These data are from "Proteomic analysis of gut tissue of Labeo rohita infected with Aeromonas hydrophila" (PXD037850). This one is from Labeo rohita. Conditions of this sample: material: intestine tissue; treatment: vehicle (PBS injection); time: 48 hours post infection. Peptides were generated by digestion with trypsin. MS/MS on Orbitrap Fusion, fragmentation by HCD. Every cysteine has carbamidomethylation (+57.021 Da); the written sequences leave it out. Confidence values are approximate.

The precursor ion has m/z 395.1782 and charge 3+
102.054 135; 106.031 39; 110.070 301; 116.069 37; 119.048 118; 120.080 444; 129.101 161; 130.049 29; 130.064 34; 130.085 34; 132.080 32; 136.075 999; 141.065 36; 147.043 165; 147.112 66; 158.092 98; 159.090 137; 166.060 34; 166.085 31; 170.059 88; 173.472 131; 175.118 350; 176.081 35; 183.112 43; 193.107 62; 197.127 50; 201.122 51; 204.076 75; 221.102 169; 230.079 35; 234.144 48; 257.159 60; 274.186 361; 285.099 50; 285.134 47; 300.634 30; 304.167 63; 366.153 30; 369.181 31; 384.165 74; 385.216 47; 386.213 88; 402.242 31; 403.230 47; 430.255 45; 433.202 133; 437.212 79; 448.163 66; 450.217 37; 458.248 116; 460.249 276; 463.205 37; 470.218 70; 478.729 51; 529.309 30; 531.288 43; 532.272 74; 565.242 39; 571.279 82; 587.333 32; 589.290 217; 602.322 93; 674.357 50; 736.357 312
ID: YM[+15.9949]HFEGEVR
P(correct): 0.99
Modifications: oxidation on M2
Monoisotopic mass: 1182.5128 Da
Explained intensity: 59%
Cleavages seen: 7 of 8
Source protein: Galectin (H4Q32_010171, A0ABQ8MU38)
Location: 153-161
Annotated peaks:
102.054 → imm. E
110.070 → imm. H
120.080 → imm. F
136.075 → imm. Y
158.092 → y1-NH3
175.118 → y1
257.159 → y2-NH3
274.186 → y2
285.099 → M[+15.9949]H internal
285.134 → HF internal
384.165 → b3-CH4SO
385.216 → y3-H2O
403.230 → y3
437.212 → y7++
448.163 → b3
460.249 → y4
571.279 → y5-H2O
589.290 → y5
736.357 → y6